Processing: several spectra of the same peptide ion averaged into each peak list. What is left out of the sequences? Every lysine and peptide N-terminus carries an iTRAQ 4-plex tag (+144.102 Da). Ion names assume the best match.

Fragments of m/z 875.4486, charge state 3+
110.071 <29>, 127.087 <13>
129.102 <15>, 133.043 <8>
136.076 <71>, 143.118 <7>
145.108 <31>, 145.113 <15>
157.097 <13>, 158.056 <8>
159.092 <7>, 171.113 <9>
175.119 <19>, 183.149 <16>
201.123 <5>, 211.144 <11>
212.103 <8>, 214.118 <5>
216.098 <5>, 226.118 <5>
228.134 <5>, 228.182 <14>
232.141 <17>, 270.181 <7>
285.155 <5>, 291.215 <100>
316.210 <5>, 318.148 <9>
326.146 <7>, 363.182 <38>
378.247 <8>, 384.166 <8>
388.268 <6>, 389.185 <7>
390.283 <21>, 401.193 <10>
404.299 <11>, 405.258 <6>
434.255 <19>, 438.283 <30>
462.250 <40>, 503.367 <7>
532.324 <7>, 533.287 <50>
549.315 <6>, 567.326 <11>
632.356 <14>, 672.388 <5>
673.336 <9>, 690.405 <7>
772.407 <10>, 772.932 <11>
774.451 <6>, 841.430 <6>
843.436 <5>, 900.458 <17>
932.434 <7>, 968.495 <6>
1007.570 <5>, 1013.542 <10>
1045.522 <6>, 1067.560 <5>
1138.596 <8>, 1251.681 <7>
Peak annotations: [(291.215, "y1"), (438.283, "y2"), (567.326, "y3"), (843.436, "y5"), (900.458, "y6"), (1013.542, "y7"), (772.932, "y11^2"), (232.141, "b1"), (363.182, "b2"), (462.250, "b3"), (533.287, "b4"), (632.356, "b5"), (549.315, "y3-H2O"), (434.255, "a3"), (143.118, "int. VA-CO"), (171.113, "int. VA"), (270.181, "int. VAV"), (532.324, "int. TTGK"), (145.108, "whole tag")]
Putative peptide: SMVAVMDSDTTGKLGFEEFK, 99%
Mods: only the fixed ones
Chemical formula: C107[13C]9H186N25[15N]3O36S2
Calculated mass: 2623.3239 Da
Intensity explained: 48%
Bonds covered: 12 of 19

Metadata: The sample was obtained from Plasmodium falciparum. Peptide fragmentation: HCD.